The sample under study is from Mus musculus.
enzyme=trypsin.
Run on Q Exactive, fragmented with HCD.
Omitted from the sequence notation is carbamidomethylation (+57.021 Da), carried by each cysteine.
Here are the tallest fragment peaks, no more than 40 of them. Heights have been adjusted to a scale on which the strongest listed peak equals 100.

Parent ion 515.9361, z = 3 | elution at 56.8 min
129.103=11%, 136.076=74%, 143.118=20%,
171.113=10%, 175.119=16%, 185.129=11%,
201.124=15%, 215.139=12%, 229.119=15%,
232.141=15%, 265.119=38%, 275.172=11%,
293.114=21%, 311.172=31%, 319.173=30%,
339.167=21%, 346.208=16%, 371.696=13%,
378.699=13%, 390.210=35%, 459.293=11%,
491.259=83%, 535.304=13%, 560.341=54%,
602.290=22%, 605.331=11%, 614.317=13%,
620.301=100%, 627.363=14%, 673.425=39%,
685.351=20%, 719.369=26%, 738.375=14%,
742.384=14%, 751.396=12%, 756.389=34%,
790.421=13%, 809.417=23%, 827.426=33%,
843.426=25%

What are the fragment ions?
y1+ (175.119); y2+ (232.141); y3+ (319.173); y4+ (390.210); y5+ (491.259); y6+ (620.301); y7+ (719.369); b7+ (614.317); b8+ (685.351); b9+ (756.389); b10+ (827.426); y6-H2O+ (602.290); y9-H2O+ (843.426); b4-H2O+ (339.167); b9-H2O+ (738.375); b10-H2O+ (809.417); a2+ (171.113); internal-LA (185.129); internal-SL (201.124); internal-VE (229.119)

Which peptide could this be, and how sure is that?
- TPGTGSLAAAVETASGR - 99%
Likely interfering peptide: EGGLLTLAGAK (2+), giving y3+ (275.172); y4+ (346.208); y5+ (459.293); y6+ (560.341); y7+ (673.425)